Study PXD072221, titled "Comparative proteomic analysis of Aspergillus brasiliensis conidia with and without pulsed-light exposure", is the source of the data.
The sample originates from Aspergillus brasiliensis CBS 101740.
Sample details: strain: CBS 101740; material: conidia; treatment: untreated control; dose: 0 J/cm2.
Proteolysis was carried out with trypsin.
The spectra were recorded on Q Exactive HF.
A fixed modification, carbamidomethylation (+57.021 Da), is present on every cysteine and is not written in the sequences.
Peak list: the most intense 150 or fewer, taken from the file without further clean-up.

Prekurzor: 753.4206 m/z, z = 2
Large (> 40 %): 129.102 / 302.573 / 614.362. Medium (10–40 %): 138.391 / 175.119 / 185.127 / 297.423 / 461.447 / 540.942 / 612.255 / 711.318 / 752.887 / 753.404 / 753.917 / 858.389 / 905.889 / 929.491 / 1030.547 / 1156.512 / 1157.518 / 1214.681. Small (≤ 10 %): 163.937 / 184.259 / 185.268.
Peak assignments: 175.119 = y1, 185.127 = AL internal, 614.362 = y6, 929.491 = y9, 1030.547 = y10, 1214.681 = y12
Suggested sequence: KYALTSIDPGATIR (prob. 0.90)
PTMs: none | Error: +1.1 ppm | Intensity explained: 37% | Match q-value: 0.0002 | Protein match: Xylulose 5-phosphate/Fructose 6-phosphate phosphoketolase N-terminal domain-containing protein (ASPBRDRAFT_137379, A0A1L9U589) | Position in protein: 398-411 | Protein's organism: Aspergillus brasiliensis | Precursor neutral mass: 1504.827 Da | Order not shown by the fragments: K1-Y2, A3-L4, S6-D8, P9-I13